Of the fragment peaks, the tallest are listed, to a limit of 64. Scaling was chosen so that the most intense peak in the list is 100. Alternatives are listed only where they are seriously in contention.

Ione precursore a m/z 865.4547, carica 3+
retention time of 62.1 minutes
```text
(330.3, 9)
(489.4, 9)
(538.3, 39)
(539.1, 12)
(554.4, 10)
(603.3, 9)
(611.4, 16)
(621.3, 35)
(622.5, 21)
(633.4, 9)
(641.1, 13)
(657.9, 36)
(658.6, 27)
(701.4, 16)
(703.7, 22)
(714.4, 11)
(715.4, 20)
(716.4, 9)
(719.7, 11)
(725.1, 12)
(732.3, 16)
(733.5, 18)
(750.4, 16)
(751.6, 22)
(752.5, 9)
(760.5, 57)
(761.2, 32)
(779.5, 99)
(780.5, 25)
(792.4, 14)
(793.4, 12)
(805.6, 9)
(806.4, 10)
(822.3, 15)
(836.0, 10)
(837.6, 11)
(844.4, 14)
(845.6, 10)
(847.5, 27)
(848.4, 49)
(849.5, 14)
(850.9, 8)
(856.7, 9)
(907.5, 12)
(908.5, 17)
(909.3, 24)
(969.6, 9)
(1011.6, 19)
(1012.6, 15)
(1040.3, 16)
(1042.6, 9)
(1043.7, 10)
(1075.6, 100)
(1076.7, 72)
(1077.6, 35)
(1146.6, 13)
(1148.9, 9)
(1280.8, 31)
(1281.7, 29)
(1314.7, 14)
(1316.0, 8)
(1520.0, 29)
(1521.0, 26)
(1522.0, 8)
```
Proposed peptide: DDVLGQLNRPATPAAPAQPAGPRPNA - probable, 90%
Molecular formula: C111H180N36O36
Calculated monoisotopic mass: 2593.3361 Da
Precursor mass error: +2.4 ppm
Intensity explained: 50%
Taxon: Myxococcus xanthus
Observed mass: 2593.342 Da
Termini: one end was not made by the enzyme
Interpreted peaks:
m/z 330.3: b3
m/z 538.3: y11++
m/z 554.4: y5
m/z 611.4: y6
m/z 641.1: b12++
m/z 657.9: y14++
m/z 725.1: b14++
m/z 751.6: b15-H2O++
m/z 760.5: b15++
m/z 779.5: y8
m/z 780.5: y8 isotope
m/z 792.4: y17++
m/z 837.6: b8-H2O
m/z 844.4: b17++
m/z 907.5: y9
m/z 908.5: b18++
m/z 1011.6: b9
m/z 1012.6: b9 isotope
m/z 1075.6: y11
m/z 1146.6: y12
m/z 1280.8: b12
m/z 1281.7: b12 isotope
m/z 1314.7: y14
m/z 1520.0: b15
m/z 1521.0: b15 isotope

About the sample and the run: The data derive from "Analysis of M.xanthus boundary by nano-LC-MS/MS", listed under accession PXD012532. The specimen is from Myxococcus xanthus DK 1622. Conditions of this sample: strain: DK1622; material: colony cells from interaction zone; medium: CTT agar (1.5%); pairing: wild type with wild type (non-boundary); genotype: wild type. Protease for the digest: trypsin. The peptide ions were fragmented by CID; the mass spectrometer was LTQ Orbitrap Velos. Fragment masses are of low resolution, good to about 0.5 m/z.